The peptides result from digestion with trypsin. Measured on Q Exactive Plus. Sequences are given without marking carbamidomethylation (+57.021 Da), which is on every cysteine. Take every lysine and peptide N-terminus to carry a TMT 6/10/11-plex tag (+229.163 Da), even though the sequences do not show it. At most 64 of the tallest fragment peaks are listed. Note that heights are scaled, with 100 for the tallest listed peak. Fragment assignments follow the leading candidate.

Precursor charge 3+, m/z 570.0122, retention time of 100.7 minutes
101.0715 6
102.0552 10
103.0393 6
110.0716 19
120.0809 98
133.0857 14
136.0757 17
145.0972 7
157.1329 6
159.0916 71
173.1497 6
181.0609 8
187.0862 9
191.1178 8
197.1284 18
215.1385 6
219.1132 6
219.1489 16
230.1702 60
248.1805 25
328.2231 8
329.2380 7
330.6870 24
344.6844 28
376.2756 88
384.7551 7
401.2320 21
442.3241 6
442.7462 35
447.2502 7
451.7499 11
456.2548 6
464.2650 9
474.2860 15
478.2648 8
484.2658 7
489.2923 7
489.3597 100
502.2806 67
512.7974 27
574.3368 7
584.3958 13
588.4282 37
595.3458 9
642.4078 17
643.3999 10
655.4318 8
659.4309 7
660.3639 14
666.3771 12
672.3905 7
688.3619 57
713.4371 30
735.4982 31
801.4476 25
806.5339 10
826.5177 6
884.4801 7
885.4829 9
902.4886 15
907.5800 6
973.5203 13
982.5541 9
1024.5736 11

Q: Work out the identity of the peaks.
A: y1 +K at 376.2756; y2 +L at 489.3597; y3 +V at 588.4282; y4 +F at 735.4982; y5 +A at 806.5339; y6 +T at 907.5800; b2 +GN at 401.2320; b3 +T at 502.2806; b4 +W at 688.3619; b5 +L at 801.4476; b6 +T at 902.4886; b7 +A at 973.5203; b3-H2O at 484.2658; b6-H2O at 884.4801; a3 at 474.2860; a4 at 660.3639; int. AF-CO at 191.1178; int. LT-H2O at 197.1284; int. LT at 215.1385; int. AF at 219.1132; immonium F at 120.0809; immonium W at 159.0916; tag ion at 230.1702

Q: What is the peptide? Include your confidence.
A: GNTWLTAFVLK
How sure: 0.99

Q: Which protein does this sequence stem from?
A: Alpha-2-macroglobulin (A2M, Q7SIH1, Bos taurus), residues 1074 to 1084; it is shared, with other genes numbering 12.

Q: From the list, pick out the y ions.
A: y1, y2, y3, y4, y5 and y6.

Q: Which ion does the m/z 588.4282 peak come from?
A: The peak at m/z 588.4282 is assigned to y3, which represents the last 3 residues (VLK), charge 1+.

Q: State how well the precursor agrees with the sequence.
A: Calculated m/z: 570.0115; error: +1.3 ppm.